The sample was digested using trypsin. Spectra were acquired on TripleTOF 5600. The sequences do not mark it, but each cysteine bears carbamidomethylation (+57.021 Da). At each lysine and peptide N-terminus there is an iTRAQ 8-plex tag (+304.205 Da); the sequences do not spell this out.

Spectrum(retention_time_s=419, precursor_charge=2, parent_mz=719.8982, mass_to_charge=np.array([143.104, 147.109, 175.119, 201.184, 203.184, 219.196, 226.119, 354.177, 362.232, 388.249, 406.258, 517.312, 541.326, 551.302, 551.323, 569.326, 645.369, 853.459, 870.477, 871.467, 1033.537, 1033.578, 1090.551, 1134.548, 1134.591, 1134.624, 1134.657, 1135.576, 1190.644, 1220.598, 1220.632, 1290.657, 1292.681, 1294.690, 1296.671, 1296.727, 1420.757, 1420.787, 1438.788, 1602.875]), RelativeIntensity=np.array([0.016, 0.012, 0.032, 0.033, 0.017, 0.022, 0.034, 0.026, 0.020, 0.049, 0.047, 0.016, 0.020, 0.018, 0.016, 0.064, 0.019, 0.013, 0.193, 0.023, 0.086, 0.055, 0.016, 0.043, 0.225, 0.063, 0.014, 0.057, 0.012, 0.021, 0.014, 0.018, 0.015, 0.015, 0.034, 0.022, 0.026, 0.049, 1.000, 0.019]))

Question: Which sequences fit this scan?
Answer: TYPQQAGTIR
Reliability: very high, 99%
Lower-ranked matches: none

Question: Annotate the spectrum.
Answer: 175.119 y1; 354.177 int. PQQ; 406.258 b1; 517.312 y5; 541.326 a2; 551.323 b2-18; 569.326 b2; 645.369 y6; 853.459 y8-17; 870.477 y8; 1033.537 y9; 1134.591 b8-17

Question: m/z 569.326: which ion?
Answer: Assignment for m/z 569.326: b2, i.e. the first 2 residues (TY), charge 1+.